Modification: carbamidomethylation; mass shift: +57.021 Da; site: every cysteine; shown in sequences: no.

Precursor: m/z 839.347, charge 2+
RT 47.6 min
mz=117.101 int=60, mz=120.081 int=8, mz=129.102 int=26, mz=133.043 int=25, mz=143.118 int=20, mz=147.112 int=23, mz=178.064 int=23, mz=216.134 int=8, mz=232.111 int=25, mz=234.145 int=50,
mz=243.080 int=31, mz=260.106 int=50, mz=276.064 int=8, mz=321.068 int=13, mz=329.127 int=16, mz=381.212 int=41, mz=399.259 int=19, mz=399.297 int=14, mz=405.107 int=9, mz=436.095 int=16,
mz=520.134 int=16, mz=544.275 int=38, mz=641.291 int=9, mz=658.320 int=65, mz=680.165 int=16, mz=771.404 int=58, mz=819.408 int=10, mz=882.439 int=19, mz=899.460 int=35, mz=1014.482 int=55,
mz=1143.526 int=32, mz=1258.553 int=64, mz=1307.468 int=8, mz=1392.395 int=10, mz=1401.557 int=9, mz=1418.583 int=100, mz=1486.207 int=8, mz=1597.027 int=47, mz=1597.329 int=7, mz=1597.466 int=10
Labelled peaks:
y1 +K 147.11
y2 +S 234.15
y3 +F 381.21
y4 +Y 544.28
y5 +N 658.32
y6 +L 771.40
y7 +Q 899.46
y8 +D 1014.48
y9 +E 1143.53
y10 +D 1258.55
y11 +C 1418.58
b2 +VC 260.11
y1-H2O 129.10
y2-H2O 216.13
y5-NH3 641.29
y7-NH3 882.44
y11-NH3 1401.56
a2 232.11
int. CD 276.06
int. CC 321.07
int. CDE 405.11
int. CCD 436.10
int. CDED 520.13
imm(F) 120.08
imm(C(cam)) 133.04
Plausible peptides:
* VCCDEDQLNYFSK | secure, 99%
Elemental formula: C70H104N18O26S2 | Intensity explained: 73% | Bond coverage: 11 of 12 | Species: Schistosoma mansoni | Observed mass: 1676.679 Da

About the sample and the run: The biological source of the sample is Schistosoma mansoni. Sample conditions: material: esophageal fragment of adult worm; time: adult, 45 days after mouse infection. The peptides result from digestion with trypsin. Acquisition instrument: Q Exactive HF.